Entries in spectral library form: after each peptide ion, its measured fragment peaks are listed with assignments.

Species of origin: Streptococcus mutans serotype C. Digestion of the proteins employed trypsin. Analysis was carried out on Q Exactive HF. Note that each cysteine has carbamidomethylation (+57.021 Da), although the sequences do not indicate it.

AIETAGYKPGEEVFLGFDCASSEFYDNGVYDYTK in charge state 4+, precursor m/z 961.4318
276.065   8.5 (internal DC), 279.097   8.5 (internal YD), 283.144   12.2, 284.122   12.8 (internal PGE), 314.171   11.4 (b3), 320.123   9.0 (internal GFD)
397.209   9.7 (b4-H2O), 411.223   33.0 (y3), 413.164   15.9 (internal PGEE), 415.219   10.0 (b4), 416.263   9.2, 433.207   8.5 (internal LGFD)
468.247   20.1 (b5-H2O), 486.256   10.5 (b5), 504.206   9.8, 512.236   16.6 (internal PGEEV), 526.252   37.6 (y4), 541.260   8.4
588.309   14.8, 615.285   8.4 (b12-NH3++), 632.303   9.9, 640.327   24.5, 659.304   12.7 (internal PGEEVF), 689.314   100.0 (y5)
706.336   14.6 (b7), 760.357   9.3, 761.350   13.3, 772.390   12.6, 787.393   21.1, 832.383   10.0
845.404   42.1 (y7), 860.409   13.3, 864.452   8.5, 895.424   15.5, 900.474   11.0, 931.444   8.3
933.429   8.8, 959.445   46.1 (y8), 965.508   16.6, 966.469   23.0, 967.452   8.4, 1007.475   13.7
1032.492   10.5, 1057.451   15.2 (y9-NH3), 1062.474   10.2, 1064.586   13.3, 1065.543   9.8, 1074.472   71.8 (y9)
1161.542   16.2, 1179.556   9.4, 1220.519   10.3 (y10-NH3), 1237.534   75.0 (y10), 1246.596   35.8 (b12), 1248.584   9.0
1345.660   47.8 (b13), 1347.650   10.0, 1384.606   53.0 (y11), 1492.727   19.1 (b14), 1513.653   20.9 (y12), 1514.637   19.0
1515.622   10.9, 1600.676   20.3 (y13), 1605.784   9.7, 1687.703   20.2 (y14)
Match confidence: 99%